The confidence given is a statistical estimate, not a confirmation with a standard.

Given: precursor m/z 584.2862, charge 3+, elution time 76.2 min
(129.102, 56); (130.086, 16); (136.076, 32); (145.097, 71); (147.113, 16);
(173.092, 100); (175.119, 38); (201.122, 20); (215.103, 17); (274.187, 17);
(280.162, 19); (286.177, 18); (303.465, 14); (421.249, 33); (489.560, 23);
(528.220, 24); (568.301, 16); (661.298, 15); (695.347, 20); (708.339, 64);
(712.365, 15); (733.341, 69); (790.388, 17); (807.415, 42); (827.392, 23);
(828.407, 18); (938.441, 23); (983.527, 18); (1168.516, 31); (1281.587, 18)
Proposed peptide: TALPSLDDMVSAEHHK
Probability: 0.99
Modified residues: none | Chemical formula: C74H119N21O26S | Theoretical neutral mass: 1749.8356 Da | Error: +0.7 ppm | Matched intensity: 62% | Backbone bonds with an ion: 8 of 15 | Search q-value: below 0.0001 | Protein: Dihydroxyacetone/glyceraldehyde kinase (BATR1942_05715, A0ABM5LWF2)
Peaks accounted for: y_1-18 at 129.10, y_1-17 at 130.09, a_2 at 145.10, y_1 at 147.11, b_2 at 173.09, int. SL at 201.12, b_3 at 286.18, y_6 at 708.34, y_13^2+ at 733.34, y_7-17 at 790.39, y_7 at 807.42, y_8 at 938.44, y_10 at 1168.52, y_11 at 1281.59

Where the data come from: The sample material stems from Bacillus atrophaeus ATCC 9372. Experimental condition: strain: ATCC 9372; material: spores; extract: SDS-PAGE single band, trypsin digest. The sample was digested using trypsin. The instrument in this experiment was Q Exactive HF.